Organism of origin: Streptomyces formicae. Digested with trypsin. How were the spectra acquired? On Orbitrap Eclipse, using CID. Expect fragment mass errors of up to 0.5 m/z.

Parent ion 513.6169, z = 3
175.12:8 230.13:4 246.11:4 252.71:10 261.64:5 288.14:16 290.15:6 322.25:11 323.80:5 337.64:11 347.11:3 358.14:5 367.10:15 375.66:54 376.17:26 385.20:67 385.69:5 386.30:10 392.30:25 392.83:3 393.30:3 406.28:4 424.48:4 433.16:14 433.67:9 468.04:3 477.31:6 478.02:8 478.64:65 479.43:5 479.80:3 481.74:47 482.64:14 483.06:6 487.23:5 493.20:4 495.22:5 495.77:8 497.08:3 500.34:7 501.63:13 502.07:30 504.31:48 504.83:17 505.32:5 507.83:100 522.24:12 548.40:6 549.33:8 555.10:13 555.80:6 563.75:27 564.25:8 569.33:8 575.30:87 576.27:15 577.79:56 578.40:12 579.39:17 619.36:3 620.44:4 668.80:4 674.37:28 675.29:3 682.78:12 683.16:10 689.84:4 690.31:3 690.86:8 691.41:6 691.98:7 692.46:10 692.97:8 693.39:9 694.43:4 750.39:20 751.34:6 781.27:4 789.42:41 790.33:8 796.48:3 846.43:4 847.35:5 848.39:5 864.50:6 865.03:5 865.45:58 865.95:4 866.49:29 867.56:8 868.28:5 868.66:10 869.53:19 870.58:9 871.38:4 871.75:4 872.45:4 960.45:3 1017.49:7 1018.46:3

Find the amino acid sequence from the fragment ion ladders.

Precursor m/z = 513.6169, charge = 3+, neutral mass = 1537.829 Da.

y ladder as read from the C-terminus, with water plus a proton (19.018) as the base:
y1 175.12: +156.10 = R
y2 288.14: +113.02 = L/I
y3 385.20: +97.06 = P
y4 522.24: +137.04 = H
y5 579.39: +57.15 = G
y7 750.39: +171.00 = possibly G + N (order not shown)
y8 865.45: +115.06 = D
From the last y ion up to MH+: 673.39 = a stretch that the mass alone does not identify

Reading the b ions from the N-terminus, with a proton (1.007) as the start:
b1 376.17: +375.16 = A with the terminal +304.21
b2 504.31: +128.14 = Q
b3 575.30: +70.99 = A
b4 674.37: +99.07 = V
b5 789.42: +115.05 = D
b6 846.43: +57.01 = G
b7 960.45: +114.02 = N
b8 1017.49: +57.04 = G

The sequence assigned to this spectrum is (tmtpro)-AQAVDGNGHPLR, and its computed mass is 1537.829 Da. Note that the steps do not separate L from I.

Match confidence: 99%
Explained peaks: 507.83 is prec-H2O+++; 575.30 is b3+; 385.20 is y3+; 865.45 is y8+; 577.79 is b9++; 375.66 is y7++; 504.31 is b2+; 789.42 is b5+; 674.37 is b4+; 376.17 is b1+; 750.39 is y7+; 579.39 is y5+; 288.14 is y2+; 576.27 is b3+ isotope; 433.16 is y8++; 522.24 is y4+; 682.78 is b11++; 322.25 is y9+++; 790.33 is b5+ isotope; 175.12 is y1+; 1017.49 is b8+; 751.34 is y7+ isotope; 487.23 is b2-NH3+; 846.43 is b6+; 675.29 is b4+ isotope; 347.11 is y6++; 960.45 is b7+